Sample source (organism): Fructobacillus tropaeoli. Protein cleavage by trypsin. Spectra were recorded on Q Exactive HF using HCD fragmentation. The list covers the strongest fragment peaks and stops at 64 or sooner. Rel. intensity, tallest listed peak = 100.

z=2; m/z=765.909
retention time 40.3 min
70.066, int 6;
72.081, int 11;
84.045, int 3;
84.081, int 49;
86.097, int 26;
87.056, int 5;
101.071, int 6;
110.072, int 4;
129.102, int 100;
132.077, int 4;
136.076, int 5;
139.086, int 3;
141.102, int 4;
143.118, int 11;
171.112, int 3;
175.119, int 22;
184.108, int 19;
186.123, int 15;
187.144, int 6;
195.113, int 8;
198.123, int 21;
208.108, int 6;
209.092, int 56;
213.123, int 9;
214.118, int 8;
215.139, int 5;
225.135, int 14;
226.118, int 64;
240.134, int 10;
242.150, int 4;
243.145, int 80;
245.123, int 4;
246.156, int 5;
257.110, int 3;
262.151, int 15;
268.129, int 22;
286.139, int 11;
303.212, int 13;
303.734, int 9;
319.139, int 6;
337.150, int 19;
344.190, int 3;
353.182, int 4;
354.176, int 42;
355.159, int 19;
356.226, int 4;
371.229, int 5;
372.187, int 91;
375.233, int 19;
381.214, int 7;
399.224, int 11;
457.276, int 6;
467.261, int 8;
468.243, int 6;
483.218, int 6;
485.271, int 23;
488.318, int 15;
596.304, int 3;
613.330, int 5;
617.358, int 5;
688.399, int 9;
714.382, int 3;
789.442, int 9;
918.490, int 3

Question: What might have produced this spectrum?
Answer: NKEIQETAEILSR
Confidence: 0.99
Could also be: none close

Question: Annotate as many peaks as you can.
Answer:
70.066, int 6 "none";
72.081, int 11 "none";
84.045, int 3 "E-H2O immonium";
84.081, int 49 "K-NH3 immonium";
86.097, int 26 "L/I immonium";
87.056, int 5 "a1";
101.071, int 6 "Q immonium";
110.072, int 4 "none";
129.102, int 100 "none";
132.077, int 4 "none";
136.076, int 5 "none";
139.086, int 3 "none";
141.102, int 4 "none";
143.118, int 11 "none";
171.112, int 3 "none";
175.119, int 22 "y1";
184.108, int 19 "none";
186.123, int 15 "none";
187.144, int 6 "none";
195.113, int 8 "none";
198.123, int 21 "none";
208.108, int 6 "none";
209.092, int 56 "none";
213.123, int 9 "none";
214.118, int 8 "none";
215.139, int 5 "none";
225.135, int 14 "b2-H2O";
226.118, int 64 "b2-NH3";
240.134, int 10 "none";
242.150, int 4 "internal IQ";
243.145, int 80 "b2";
245.123, int 4 "y2-NH3";
246.156, int 5 "none";
257.110, int 3 "none";
262.151, int 15 "y2";
268.129, int 22 "none";
286.139, int 11 "none";
303.212, int 13 "none";
303.734, int 9 "none";
319.139, int 6 "none";
337.150, int 19 "none";
344.190, int 3 "a3";
353.182, int 4 "none";
354.176, int 42 "b3-H2O";
355.159, int 19 "b3-NH3";
356.226, int 4 "none";
371.229, int 5 "internal KEI";
372.187, int 91 "b3";
375.233, int 19 "y3";
381.214, int 7 "none";
399.224, int 11 "none";
457.276, int 6 "a4";
467.261, int 8 "b4-H2O";
468.243, int 6 "b4-NH3";
483.218, int 6 "none";
485.271, int 23 "b4";
488.318, int 15 "y4";
596.304, int 3 "b5-NH3";
613.330, int 5 "b5";
617.358, int 5 "y5";
688.399, int 9 "y6";
714.382, int 3 "none";
789.442, int 9 "y7";
918.490, int 3 "y8"

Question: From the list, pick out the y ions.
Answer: y1, y2, y3, y4, y5, y6, y7 and y8.